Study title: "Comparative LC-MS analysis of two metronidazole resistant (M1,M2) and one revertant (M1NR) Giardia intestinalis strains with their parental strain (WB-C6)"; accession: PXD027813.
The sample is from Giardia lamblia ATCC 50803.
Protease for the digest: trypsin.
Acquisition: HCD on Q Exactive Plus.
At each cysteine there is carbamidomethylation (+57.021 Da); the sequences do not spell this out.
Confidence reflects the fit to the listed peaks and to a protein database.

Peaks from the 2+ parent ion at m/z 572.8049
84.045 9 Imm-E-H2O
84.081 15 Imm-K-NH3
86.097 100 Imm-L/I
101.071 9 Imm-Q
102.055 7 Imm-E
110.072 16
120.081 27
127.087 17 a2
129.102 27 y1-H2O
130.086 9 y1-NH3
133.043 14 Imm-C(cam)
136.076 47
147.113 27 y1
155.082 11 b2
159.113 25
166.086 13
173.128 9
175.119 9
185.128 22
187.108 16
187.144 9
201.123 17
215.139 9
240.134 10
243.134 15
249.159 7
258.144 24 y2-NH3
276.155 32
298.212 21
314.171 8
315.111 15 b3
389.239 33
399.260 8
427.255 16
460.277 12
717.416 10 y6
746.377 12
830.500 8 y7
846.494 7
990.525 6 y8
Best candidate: GPCIESILQK
Chance of being right: 80%
Could also be: none